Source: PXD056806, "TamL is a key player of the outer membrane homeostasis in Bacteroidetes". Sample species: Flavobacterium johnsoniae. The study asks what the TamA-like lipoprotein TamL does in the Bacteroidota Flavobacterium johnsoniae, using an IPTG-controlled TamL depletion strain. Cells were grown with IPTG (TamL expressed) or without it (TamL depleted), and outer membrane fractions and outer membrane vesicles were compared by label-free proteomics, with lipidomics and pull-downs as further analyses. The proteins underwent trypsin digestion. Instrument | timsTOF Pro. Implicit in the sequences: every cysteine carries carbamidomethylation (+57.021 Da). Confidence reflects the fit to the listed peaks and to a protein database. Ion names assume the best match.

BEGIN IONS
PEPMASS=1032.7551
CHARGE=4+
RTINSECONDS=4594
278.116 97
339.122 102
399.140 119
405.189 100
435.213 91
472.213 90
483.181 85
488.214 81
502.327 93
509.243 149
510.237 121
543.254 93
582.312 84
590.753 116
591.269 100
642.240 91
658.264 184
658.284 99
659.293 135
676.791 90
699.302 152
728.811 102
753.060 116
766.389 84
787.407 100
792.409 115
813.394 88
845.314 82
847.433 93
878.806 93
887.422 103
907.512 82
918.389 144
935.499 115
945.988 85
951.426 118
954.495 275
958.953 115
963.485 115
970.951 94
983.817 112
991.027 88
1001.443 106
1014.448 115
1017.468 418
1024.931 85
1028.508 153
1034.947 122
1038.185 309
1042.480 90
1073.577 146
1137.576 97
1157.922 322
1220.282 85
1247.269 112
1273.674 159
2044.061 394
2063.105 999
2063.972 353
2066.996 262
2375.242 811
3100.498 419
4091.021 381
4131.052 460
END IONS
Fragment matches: 502.327 [y4]; 935.499 [y16²⁺]; 2044.061 [y18 +SS]; 472.213 [b6]; 543.254 [b7 +A]; 658.284 [b8 +D]; 918.389 [b10 +PY]; 1017.468 [b11 +V]; 659.293 [b8 M+1]
Sequences that fit:
1) TGAGNAADPYVYNTTSGITQTSSINSHDWFGALINLNKK with an M+1 precursor [very low]
2) TGAGNAADPYVYNTTSGITQ[Deamidated]TSSINSHDWFGALINLNKK [very low]
3) TGAGNAADPYVYN[Deamidated]TTSGITQTSSINSHDWFGALINLNKK [very low]
4) TGAGNAADPYVYNTTSGITQTSSINSHDWFGALIN[Deamidated]LNKK [very low]
Measured neutral mass: 4126.991 Da (M+1 peak)